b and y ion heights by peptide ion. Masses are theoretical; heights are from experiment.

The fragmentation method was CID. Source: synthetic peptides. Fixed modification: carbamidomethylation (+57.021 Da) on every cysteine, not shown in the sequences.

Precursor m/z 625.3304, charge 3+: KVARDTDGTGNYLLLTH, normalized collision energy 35
228.1707(2) [b2]
257.1244(17) [y2]
336.1954(1) [b6++]
370.2085(19) [y3]
380.2236(3) [y6++]
393.7089(18) [b7++]
422.2196(3) [b8++]
437.2451(2) [y7++]
455.3089(5) [b4]
465.7558(2) [y8++]
472.7434(18) [b9++]
483.2926(42) [y4]
501.2542(10) [b10++]
516.2797(2) [y9++]
544.7904(4) [y10++]
558.2756(27) [b11++]
570.3358(6) [b5]
596.3766(53) [y5]
602.3038(4) [y11++]
639.8073(26) [b12++]
652.8277(6) [y12++]
671.3835(2) [b6]
696.3493(35) [b13++]
752.8914(39) [b14++]
759.4399(24) [y6]
786.4105(11) [b7]
788.3917(3) [y14++]
809.4334(37) [b15++]
823.9103(36) [y15++]
843.4319(7) [b8]
859.9572(53) [b16++]
873.4828(100) [y7]
930.5043(16) [y8]
944.4796(3) [b9]
1001.5010(4) [b10]
1031.5520(1) [y9]
1088.5735(11) [y10]
1115.5439(2) [b11]

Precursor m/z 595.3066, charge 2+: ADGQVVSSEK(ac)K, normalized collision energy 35
187.0713(2) [b2]
244.0928(2) [b3]
317.2183(8) [y2]
360.2003(1) [y6++]
372.1514(9) [b4]
409.7346(1) [y7++]
446.2609(7) [y3]
471.2198(29) [b5]
473.7638(2) [y8++]
502.2746(15) [y9++]
522.2538(1) [b10++]
533.2930(23) [y4]
559.7880(2) [y10++]
570.2882(33) [b6]
620.3250(90) [y5]
657.3203(6) [b7]
719.3934(100) [y6]
744.3522(2) [b8]
818.4618(41) [y7]
873.3948(4) [b9]
946.5204(1) [y8]
1003.5419(4) [y9]
1043.5004(11) [b10]

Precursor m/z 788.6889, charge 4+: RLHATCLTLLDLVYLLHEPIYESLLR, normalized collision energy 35
270.1924(1) [b2]
356.1991(3) [b9+++]
370.1870(7) [b6++]
390.7162(4) [y6++]
401.2871(1) [y3]
407.2514(4) [b3]
426.7291(8) [b7++]
469.9308(2) [b12+++]
477.2529(24) [b8++]
478.2885(4) [b4]
488.3191(9) [y4]
495.7846(5) [y8++]
502.9536(1) [b13+++]
533.7949(27) [b9++]
560.3058(1) [y9++]
579.3362(5) [b5]
590.3370(31) [b10++]
617.3617(7) [y5]
628.8353(20) [y10++]
647.8505(68) [b11++]
658.3629(2) [y16+++]
678.3837(6) [b17+++]
685.3774(18) [y11++]
696.0576(2) [y17+++]
704.3925(39) [b12++]
721.3979(5) [b18+++]
733.7523(2) [y18+++]
739.3668(6) [b6]
741.9194(17) [y12++]
753.9267(41) [b13++]
767.4349(3) [y19+++]
780.4250(25) [y6]
823.4510(57) [y13++]
835.4584(18) [b14++]
845.7979(2) [b21+++]
852.4509(6) [b7]
858.4731(3) [y21+++]
872.9852(54) [y14++]
888.8121(2) [b22+++]
892.0004(20) [b15++]
893.5091(13) [y7]
917.8228(3) [b23+++]
929.5273(32) [y15++]
948.5424(20) [b16++]
953.4985(6) [b8]
955.5175(3) [b24+++]
961.5210(1) [y24+++]
987.0408(100) [y16++]
990.5618(18) [y8]
993.2122(2) [b25+++]
1017.0719(7) [b17++]
1043.5828(90) [y17++]
1066.5826(5) [b9]
1081.5931(16) [b18++]
1100.1249(39) [y18++]
1119.6045(7) [y9]
1150.6487(31) [y19++]
1179.6666(1) [b10]
1186.6616(17) [b20++]
1207.1907(5) [y20++]
1256.6633(4) [y10]
1268.1932(2) [b21++]
1287.2061(4) [y21++]
1337.7299(1) [y22++]
1369.7474(1) [y11]

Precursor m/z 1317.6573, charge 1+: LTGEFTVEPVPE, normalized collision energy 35
441.2344(2) [y4]
570.2770(13) [y5]
649.3192(1) [b6]
748.3876(8) [b7]
770.3931(2) [y7]
877.4302(27) [b8]
917.4615(3) [y8]
974.4829(6) [b9]
1073.5514(100) [b10]
1103.5255(3) [y10]
1170.6041(3) [b11]
1204.5732(4) [y11]

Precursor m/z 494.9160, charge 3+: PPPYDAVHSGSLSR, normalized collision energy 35
195.1128(8) [b2]
372.1934(49) [y7++]
439.2138(44) [b8++]
457.2462(51) [y9++]
462.2671(5) [y4]
482.7298(38) [b9++]
514.7596(5) [y10++]
519.2885(26) [y5]
570.2559(28) [b5]
596.2913(8) [y11++]
606.3206(62) [y6]
611.2986(5) [b12++]
641.2930(5) [b6]
644.8177(100) [y12++]
654.8146(3) [b13++]
693.3441(54) [y13++]
740.3614(23) [b7]
743.3795(13) [y7]

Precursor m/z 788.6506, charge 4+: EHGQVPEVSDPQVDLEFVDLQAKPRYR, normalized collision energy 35
389.1799(1) [b7++]
438.7141(3) [b8++]
452.1888(2) [b4]
516.3091(4) [y8++]
539.7437(2) [b10++]
551.2573(13) [b5]
617.0037(1) [y15+++]
623.3568(2) [y10++]
652.2993(3) [b12++]
692.0408(100) [y17+++]
696.8909(8) [y11++]
701.8335(3) [b13++]
759.3470(10) [b14++]
761.4122(10) [y12++]
777.3526(5) [b7]
815.8890(1) [b15++]
817.9543(8) [y13++]
867.7817(96) [y22+++]
875.4678(28) [y14++]
876.4210(12) [b8]
925.0020(19) [y15++]
962.4979(3) [y25+++]
963.4531(5) [b9]
989.0312(6) [y16++]
1037.5576(56) [y17++]
1060.9922(4) [b19++]
1078.4800(12) [b10]
1095.0712(9) [y18++]
1138.5872(18) [y19++]
1188.1213(4) [y20++]
1301.1691(3) [y22++]